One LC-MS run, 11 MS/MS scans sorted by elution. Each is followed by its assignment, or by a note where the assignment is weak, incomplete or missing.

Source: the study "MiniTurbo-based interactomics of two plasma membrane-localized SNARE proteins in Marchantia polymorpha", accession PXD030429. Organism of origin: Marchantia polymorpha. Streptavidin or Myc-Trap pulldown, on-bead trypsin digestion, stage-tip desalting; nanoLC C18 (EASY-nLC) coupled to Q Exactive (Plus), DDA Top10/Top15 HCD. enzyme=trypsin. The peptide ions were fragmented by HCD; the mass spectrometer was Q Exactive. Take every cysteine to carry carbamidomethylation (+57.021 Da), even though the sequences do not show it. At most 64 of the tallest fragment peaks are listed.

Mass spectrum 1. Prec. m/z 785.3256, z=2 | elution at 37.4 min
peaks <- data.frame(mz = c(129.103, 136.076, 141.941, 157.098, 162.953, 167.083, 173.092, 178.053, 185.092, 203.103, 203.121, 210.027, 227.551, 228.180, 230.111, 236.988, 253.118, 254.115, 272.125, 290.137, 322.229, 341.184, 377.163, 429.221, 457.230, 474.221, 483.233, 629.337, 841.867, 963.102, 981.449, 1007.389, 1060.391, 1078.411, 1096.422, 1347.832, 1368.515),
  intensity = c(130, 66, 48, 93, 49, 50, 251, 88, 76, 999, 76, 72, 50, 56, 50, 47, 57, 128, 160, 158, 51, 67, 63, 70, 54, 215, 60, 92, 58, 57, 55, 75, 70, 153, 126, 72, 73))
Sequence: YSFSHNDSSAPSSPS, probability 90%
Formula: C66H92N18O27
Stretches of unproven order: Y1-A10, P14-S15
Annotated peaks:
203.103 → y2
290.137 → y3
377.163 → y4
474.221 → y5
1096.422 → b10
185.092 → y2-H2O
272.125 → y3-H2O
1007.389 → b9-H2O
1078.411 → b10-H2O
136.076 → imm Y

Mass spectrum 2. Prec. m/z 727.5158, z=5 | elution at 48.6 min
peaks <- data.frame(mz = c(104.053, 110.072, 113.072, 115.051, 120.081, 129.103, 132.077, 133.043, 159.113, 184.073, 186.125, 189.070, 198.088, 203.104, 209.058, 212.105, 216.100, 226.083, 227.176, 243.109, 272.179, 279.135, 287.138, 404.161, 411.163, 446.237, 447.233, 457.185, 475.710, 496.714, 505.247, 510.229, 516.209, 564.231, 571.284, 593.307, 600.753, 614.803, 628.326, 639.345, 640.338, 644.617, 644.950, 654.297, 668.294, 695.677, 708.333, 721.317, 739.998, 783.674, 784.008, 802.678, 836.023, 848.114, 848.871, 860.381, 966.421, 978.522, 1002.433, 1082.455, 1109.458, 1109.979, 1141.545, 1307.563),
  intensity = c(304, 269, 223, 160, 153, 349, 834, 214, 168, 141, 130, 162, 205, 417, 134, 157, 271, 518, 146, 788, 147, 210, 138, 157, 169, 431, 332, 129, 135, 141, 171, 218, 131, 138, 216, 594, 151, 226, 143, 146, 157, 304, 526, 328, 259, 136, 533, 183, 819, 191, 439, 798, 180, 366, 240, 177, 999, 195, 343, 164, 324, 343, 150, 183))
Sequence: NQSDAHVGACSVGMGSAAPDHSSTPSDDGKDFPSSR as its M+2 isotope, probability 90%
Formula: C145H223N47O59S2
Stretches of unproven order: N1-Q2, S3-A5, H6-S11, G15-A17, P19-D20, H21-T24, P25-D28, G29-K30, P33-R36
Annotated peaks:
446.237 → y4
593.307 → y5
708.333 → y6
447.233 → y8++
654.297 → y12++
860.381 → y16++
966.421 → y18++
644.617 → y18+++
668.294 → y19+++
739.998 → y22+++
783.674 → y23+++
802.678 → y24+++
243.109 → b2
516.209 → b5
564.231 → b11++
226.083 → b2-NH3
1109.458 → b11-H2O
186.125 → internal GK
189.070 → internal GM
198.088 → internal QS-H2O
216.100 → internal QS
404.161 → internal CSVG
411.163 → internal SDAH
104.053 → imm M
110.072 → imm H
120.081 → imm F
133.043 → imm C(cam)
644.950 → y18+++ isotope
784.008 → y23+++ isotope

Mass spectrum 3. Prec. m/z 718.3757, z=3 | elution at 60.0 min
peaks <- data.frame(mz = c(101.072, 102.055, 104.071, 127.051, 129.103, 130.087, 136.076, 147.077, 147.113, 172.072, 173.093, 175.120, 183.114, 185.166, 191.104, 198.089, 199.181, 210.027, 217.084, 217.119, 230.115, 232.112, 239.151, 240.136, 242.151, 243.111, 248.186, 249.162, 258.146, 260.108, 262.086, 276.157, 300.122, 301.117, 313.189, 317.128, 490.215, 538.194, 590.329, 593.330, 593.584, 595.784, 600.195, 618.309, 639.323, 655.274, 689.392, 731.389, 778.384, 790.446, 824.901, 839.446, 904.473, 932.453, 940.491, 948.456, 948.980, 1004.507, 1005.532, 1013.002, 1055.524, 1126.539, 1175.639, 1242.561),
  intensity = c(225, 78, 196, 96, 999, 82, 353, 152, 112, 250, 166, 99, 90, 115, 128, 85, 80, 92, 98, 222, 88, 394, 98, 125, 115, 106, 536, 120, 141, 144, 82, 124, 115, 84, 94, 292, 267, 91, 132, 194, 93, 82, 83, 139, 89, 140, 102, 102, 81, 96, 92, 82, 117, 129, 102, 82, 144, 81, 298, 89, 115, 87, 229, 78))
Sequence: KQLIDAKN(+0.98)DADTSLYSIEK, probability 70% or KQLIDAKNDADTSLYSIEK as its M+1 isotope, probability 15%
The extra dalton could be deamidation or an isotope peak.
Annotated peaks for the leading candidate:
147.113 → y1
276.157 → y2
639.323 → y5
839.446 → y7
940.491 → y8
1055.524 → y9
778.384 → y14++
948.980 → y17++
1013.002 → y18++
129.103 → y1-H2O
130.087 → y1-NH3
258.146 → y2-H2O
1004.507 → y18-NH3++
239.151 → b2-H2O
240.136 → b2-NH3
101.072 → imm Q
102.055 → imm E
136.076 → imm Y

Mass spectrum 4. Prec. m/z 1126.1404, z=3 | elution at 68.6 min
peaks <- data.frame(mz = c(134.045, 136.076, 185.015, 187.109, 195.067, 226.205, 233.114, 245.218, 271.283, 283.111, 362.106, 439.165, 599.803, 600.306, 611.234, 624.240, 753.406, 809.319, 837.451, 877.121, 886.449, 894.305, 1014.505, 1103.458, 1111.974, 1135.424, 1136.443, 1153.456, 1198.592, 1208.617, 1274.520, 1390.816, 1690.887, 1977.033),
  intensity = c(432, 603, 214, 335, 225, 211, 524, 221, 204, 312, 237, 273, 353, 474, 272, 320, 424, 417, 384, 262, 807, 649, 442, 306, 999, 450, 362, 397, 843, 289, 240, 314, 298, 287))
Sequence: M(+15.99)YQGGAGGAEGSAPSYSGGDDDMPSGAGPKIEEVD as its M+1 isotope, probability 90%
Formula: C138H207N37O58S2
Stretches of unproven order: M1-Q3, G4-A6, G7-A9, E10-A13, P14-M23, P24-S25, G26-A27, G28-E33
Annotated peaks:
134.045 → y1
233.114 → y2
886.449 → y8
1014.505 → y10
1198.592 → y12
599.803 → y12++
1111.974 → y22++
439.165 → b3
624.240 → b6
809.319 → b9
1153.456 → b13
1103.458 → y22-NH3++
1136.443 → b13-NH3
283.111 → a2
136.076 → imm Y
600.306 → y12++ isotope

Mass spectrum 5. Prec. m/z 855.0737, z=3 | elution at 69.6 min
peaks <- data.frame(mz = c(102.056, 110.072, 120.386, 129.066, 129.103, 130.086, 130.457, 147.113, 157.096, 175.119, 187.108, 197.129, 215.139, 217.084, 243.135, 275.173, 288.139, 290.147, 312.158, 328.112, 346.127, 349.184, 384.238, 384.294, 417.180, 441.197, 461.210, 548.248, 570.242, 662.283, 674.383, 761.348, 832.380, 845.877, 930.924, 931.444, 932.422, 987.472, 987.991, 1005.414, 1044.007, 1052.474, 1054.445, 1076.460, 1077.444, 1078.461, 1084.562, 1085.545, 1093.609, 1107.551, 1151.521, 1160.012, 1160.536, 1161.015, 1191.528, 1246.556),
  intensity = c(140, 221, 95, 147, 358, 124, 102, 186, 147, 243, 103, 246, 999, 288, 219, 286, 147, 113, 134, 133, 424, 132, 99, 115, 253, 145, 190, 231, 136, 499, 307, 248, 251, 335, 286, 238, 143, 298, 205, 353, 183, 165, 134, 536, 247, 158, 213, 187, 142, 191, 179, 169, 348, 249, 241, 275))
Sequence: EISEELSNGDKLGIADEVNSGNDR as its M+2 isotope, probability 98%
Formula: C103H169N31O45
Stretches of unproven order: E1-I2, S3-E5, S7-L12, G13-I14, D16-E17, G21-N22
Annotated peaks:
175.119 → y1
290.147 → y2
461.210 → y4
548.248 → y5
662.283 → y6
761.348 → y7
1005.414 → y9
1076.460 → y10
1246.556 → y12
930.924 → y18++
987.472 → y19++
243.135 → b2
1151.521 → y22-NH3++
312.158 → b3-H2O
441.197 → b4-H2O
570.242 → b5-H2O
102.056 → a1
215.139 → a2
217.084 → internal SE
328.112 → internal SEE-H2O
346.127 → internal SEE

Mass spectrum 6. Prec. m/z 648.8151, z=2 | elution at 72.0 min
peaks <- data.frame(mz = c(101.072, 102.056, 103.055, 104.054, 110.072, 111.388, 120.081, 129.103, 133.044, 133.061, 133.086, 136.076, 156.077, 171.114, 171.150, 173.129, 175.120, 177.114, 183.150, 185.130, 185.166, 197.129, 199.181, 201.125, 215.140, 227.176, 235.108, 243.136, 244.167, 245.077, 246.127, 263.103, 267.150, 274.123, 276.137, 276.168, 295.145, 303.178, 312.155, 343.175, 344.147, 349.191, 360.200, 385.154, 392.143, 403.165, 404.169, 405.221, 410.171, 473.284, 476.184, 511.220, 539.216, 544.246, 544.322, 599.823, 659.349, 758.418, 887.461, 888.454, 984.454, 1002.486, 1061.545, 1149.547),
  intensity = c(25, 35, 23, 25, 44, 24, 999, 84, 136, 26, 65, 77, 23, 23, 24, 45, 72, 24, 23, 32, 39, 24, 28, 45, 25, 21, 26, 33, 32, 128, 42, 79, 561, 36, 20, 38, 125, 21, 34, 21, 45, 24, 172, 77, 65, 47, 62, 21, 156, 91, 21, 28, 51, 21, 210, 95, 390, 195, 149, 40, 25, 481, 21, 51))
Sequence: FFDEVDAIGGAR, probability 99%
Formula: C58H85N15O19
Stretches of unproven order: G10-A11
Annotated peaks:
175.120 → y1
303.178 → y3
360.200 → y4
473.284 → y5
544.322 → y6
659.349 → y7
758.418 → y8
887.461 → y9
1002.486 → y10
1149.547 → y11
295.145 → b2
410.171 → b3
539.216 → b4
343.175 → y4-NH3
267.150 → a2
511.220 → a4
171.114 → internal IG
185.130 → internal AI
235.108 → internal FD-CO
245.077 → internal DE
263.103 → internal FD
344.147 → internal DEV
392.143 → internal FDE
102.056 → imm E
120.081 → imm F

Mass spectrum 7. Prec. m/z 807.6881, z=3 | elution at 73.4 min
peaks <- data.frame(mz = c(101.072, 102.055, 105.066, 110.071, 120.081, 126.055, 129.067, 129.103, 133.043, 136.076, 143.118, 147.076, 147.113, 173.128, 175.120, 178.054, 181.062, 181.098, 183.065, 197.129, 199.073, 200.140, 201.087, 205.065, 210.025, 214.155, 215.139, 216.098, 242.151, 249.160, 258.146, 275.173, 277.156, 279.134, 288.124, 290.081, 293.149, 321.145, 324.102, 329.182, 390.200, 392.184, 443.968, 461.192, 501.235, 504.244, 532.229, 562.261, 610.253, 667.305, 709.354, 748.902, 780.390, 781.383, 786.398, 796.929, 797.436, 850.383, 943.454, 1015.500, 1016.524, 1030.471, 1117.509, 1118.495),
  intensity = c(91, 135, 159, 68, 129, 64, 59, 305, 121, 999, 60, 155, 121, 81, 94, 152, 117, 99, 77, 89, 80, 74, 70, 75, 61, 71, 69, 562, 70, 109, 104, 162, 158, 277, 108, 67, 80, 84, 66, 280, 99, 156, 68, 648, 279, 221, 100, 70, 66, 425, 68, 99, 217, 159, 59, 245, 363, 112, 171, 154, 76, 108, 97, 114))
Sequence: SQLYSAAEYCESSYLYNDQK as its M+2 isotope, probability 99%
Formula: C105H151N25O39S
Stretches of unproven order: S1-Q2, Y4-E11
Annotated peaks:
147.113 → y1
275.173 → y2
390.200 → y3
504.244 → y4
667.305 → y5
780.390 → y6
943.454 → y7
1117.509 → y9
216.098 → b2
329.182 → b3
129.103 → y1-H2O
258.146 → y2-NH3
199.073 → b2-NH3
101.072 → imm Q
102.055 → imm E
133.043 → imm C(cam)
136.076 → imm Y

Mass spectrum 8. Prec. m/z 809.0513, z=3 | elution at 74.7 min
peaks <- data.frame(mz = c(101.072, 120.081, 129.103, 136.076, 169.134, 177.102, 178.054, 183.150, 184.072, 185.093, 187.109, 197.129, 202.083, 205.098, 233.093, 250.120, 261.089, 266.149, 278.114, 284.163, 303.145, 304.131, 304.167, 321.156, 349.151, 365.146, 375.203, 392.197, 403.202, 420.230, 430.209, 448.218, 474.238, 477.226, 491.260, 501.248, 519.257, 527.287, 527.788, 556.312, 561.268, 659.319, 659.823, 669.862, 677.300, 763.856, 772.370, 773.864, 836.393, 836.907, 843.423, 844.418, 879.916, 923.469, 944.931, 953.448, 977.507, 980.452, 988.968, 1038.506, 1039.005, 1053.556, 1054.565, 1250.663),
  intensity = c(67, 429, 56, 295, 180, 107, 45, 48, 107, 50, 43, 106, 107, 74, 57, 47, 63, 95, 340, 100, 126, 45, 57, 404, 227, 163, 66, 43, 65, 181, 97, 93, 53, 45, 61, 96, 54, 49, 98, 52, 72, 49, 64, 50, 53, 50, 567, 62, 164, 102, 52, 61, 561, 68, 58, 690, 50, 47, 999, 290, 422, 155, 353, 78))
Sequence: GSGFVAFSQPEEANRAVAEMNGR as its M+1 isotope, probability 90%
Formula: C102H158N32O35S
Stretches of unproven order: G1-G3, P10-E11, E12-V17, A18-E19, M20-R23
Annotated peaks:
477.226 → y4
677.300 → y6
659.319 → y12++
772.370 → y14++
836.393 → y15++
879.916 → y16++
953.448 → y17++
988.968 → y18++
1038.506 → y19++
202.083 → b3
349.151 → b4
448.218 → b5
519.257 → b6
763.856 → y14-NH3++
944.931 → y17-NH3++
980.452 → y18-NH3++
184.072 → b3-H2O
430.209 → b5-H2O
501.248 → b6-H2O
321.156 → a4
491.260 → a6
177.102 → internal GF-CO
205.098 → internal GF
261.089 → internal EM
304.167 → internal GFV
375.203 → internal GFVA
101.072 → imm Q
120.081 → imm F
659.823 → y12++ isotope
1039.005 → y19++ isotope

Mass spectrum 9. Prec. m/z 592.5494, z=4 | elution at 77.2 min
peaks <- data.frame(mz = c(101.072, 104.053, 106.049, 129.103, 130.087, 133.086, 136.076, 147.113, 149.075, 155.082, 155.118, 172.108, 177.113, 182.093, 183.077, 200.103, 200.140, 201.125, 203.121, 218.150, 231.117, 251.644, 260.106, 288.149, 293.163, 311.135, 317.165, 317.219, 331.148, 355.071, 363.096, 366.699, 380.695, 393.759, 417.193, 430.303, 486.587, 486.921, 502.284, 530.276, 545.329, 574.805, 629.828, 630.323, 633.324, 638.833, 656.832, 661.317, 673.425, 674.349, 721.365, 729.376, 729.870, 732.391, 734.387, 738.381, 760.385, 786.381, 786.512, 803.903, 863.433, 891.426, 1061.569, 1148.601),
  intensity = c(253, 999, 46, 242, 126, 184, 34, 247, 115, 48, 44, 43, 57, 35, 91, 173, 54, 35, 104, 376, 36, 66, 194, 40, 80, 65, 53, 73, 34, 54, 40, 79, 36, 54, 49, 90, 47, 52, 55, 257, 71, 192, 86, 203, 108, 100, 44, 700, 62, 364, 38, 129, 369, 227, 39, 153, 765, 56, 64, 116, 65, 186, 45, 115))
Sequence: MREIMVMQAQSCDLKDLVAK as its M+1 isotope, probability 99%
Formula: C98H172N28O31S4
Stretches of unproven order: M1-R2, C12-D13
Annotated peaks:
147.113 → y1
218.150 → y2
317.219 → y3
430.303 → y4
545.329 → y5
673.425 → y6
786.512 → y7
393.759 → y7++
1061.569 → y9
1148.601 → y10
574.805 → y10++
638.833 → y11++
674.349 → y12++
738.381 → y13++
803.903 → y14++
288.149 → b2
417.193 → b3
530.276 → b4
661.317 → b5
760.385 → b6
380.695 → b6++
891.426 → b7
129.103 → y1-H2O
130.087 → y1-NH3
200.140 → y2-H2O
201.125 → y2-NH3
629.828 → y11-H2O++
630.323 → y11-NH3++
729.376 → y13-H2O++
729.870 → y13-NH3++
502.284 → a4
633.324 → a5
732.391 → a6
863.433 → a7
172.108 → internal QA-CO
200.103 → internal QA
203.121 → internal MV-CO
231.117 → internal MV
260.106 → internal MQ
363.096 → internal SCD
101.072 → imm Q
104.053 → imm M

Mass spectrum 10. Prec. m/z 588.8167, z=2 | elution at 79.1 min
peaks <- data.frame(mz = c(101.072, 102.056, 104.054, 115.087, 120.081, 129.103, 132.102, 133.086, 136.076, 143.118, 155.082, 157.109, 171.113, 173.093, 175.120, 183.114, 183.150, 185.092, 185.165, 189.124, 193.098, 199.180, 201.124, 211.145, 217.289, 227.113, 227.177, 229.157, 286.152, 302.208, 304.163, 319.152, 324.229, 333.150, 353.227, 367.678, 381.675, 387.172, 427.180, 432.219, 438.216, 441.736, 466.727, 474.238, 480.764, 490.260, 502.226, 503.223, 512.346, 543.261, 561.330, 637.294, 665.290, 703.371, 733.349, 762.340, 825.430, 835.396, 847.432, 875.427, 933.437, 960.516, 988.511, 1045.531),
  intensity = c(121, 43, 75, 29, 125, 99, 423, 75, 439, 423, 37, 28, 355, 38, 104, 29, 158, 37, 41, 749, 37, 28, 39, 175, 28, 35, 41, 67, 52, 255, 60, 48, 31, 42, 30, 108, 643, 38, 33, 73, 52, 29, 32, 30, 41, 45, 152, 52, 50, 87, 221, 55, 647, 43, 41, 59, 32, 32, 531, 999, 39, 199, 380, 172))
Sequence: SREEYPILGL, probability 99%
Formula: C53H85N13O17
Stretches of unproven order: S1-E4
Annotated peaks:
132.102 → y1
189.124 → y2
302.208 → y3
512.346 → y5
502.226 → b4
665.290 → b5
333.150 → b5++
762.340 → b6
381.675 → b6++
875.427 → b7
438.216 → b7++
988.511 → b8
1045.531 → b9
171.113 → y2-H2O
227.113 → b2-NH3
637.294 → a5
847.432 → a7
960.516 → a8
183.150 → internal PI-CO
199.180 → internal IL-CO
211.145 → internal PI
227.177 → internal IL
286.152 → internal RE
324.229 → internal PIL
102.056 → imm E
136.076 → imm Y

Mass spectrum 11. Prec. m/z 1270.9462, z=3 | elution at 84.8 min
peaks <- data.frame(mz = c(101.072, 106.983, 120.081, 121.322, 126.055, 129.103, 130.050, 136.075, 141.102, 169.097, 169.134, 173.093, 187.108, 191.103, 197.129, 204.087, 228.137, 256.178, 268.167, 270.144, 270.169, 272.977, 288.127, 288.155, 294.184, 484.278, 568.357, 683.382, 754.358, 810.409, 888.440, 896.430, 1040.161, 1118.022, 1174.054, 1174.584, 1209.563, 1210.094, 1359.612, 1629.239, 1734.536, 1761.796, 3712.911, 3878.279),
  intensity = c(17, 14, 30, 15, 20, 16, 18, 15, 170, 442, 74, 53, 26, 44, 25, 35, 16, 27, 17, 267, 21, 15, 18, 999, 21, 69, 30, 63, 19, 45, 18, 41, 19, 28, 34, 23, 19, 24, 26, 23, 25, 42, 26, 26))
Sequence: RVQLADKYM(+15.99)NEAALGDANADAIAQGNFFEDAPVPAT as its M+1 isotope, probability 70% or RVQLADKYM(+15.99)NEAALGDAN(+0.98)ADAIAQGNFFEDAPVPAT, probability 15%
The extra dalton could be deamidation or an isotope peak.
Annotated peaks for the leading candidate:
191.103 → y2
288.155 → y3
484.278 → y5
256.178 → b2
568.357 → b5
683.382 → b6
810.409 → b14++
896.430 → b16++
1174.054 → b22++
173.093 → y2-H2O
270.144 → y3-H2O
141.102 → internal AP-CO
169.097 → internal AP
169.134 → internal PV-CO
197.129 → internal PV
268.167 → internal APV
294.184 → internal PVP
101.072 → imm Q
120.081 → imm F
136.075 → imm Y